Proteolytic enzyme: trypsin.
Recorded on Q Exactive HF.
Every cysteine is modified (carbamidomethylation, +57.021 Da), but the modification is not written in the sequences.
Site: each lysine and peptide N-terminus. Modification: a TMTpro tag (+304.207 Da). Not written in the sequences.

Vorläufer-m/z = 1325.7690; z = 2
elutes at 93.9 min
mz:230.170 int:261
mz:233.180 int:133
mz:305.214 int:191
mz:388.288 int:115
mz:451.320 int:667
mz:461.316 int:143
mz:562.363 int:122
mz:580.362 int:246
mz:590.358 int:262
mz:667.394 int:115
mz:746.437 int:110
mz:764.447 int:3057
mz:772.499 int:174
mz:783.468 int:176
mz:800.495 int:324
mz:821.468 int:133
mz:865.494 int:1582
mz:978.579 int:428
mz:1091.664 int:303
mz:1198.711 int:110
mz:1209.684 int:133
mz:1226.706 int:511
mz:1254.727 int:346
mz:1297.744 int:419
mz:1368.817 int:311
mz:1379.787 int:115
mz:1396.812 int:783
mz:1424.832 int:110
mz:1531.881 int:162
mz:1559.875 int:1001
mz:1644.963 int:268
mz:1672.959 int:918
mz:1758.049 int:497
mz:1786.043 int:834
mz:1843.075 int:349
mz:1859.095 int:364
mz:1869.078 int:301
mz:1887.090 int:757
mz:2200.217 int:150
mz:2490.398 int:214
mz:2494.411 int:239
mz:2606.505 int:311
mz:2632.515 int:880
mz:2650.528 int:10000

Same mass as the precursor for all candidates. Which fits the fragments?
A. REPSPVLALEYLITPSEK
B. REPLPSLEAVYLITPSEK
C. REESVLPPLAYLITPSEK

Candidate B: REPLPSLEAVYLITPSEK. The counts of b and y ions that match are 16 for A, 20 for B and 16 for C.

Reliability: 0.99
Marked peaks:
tag ion	305.214
y1	451.320
b1	461.316
a2	562.363
y2	580.362
b2	590.358
y3	667.394
y4-H2O	746.437
y4	764.447
a4	772.499
b4-NH3	783.468
b4	800.495
y5	865.494
y6	978.579
y7	1091.664
a8	1198.711
b8-NH3	1209.684
b8	1226.706
y8	1254.727
b9	1297.744
a10	1368.817
b10-NH3	1379.787
b10	1396.812
y10	1424.832
a11	1531.881
b11	1559.875
a12	1644.963
b12	1672.959
a13	1758.049
b13	1786.043
a14	1859.095
b14-H2O	1869.078
b14	1887.090
b17	2200.217
parent	2650.528